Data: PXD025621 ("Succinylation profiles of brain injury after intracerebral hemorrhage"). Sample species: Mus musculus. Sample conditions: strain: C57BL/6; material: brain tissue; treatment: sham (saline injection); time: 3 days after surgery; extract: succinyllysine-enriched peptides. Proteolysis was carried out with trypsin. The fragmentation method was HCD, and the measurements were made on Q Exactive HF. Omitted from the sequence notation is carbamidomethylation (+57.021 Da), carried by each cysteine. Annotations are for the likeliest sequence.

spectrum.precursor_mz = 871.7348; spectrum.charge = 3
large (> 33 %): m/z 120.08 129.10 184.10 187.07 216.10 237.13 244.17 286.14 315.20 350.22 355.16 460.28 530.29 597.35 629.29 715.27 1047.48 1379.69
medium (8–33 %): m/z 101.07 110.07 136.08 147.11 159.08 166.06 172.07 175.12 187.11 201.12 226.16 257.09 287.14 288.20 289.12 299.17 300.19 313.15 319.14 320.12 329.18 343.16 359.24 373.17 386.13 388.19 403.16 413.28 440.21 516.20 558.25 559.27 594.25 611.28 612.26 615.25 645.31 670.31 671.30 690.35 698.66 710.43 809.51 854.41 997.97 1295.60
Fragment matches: {"y1": 175.12, "y2": 288.20, "y3": 359.24, "y4": 460.28, "y5": 597.35, "y5^2": 299.17, "y6": 710.43, "y7": 809.51, "y12": 1379.69, "y12^2": 690.35, "y18^2": 1047.48, "b2": 187.07, "b3": 286.14, "b4": 373.17, "b4-H2O": 355.16, "b13-NH3^2": 715.27, "a2": 159.08, "int GGK(+100.02)": 343.16, "int VIH": 350.22, "int PGGK(+100.02)": 440.21, "Imm-Q": 101.07, "Imm-H": 110.07, "Imm-F": 120.08}
Best candidate: GEVSFPGGK(+100.02)CDPDDQDVIHTALR (confident, 99%)
PTMs: succinylation on K9
Elemental formula: C110H169N31O41S
Theoretical neutral mass: 2612.1813 Da
Intensity explained: 43%
Cleavages seen: 12 of 22
Species: Mus musculus
Order not fixed by the main ion series: G1-E2, P6-D11, P12-D16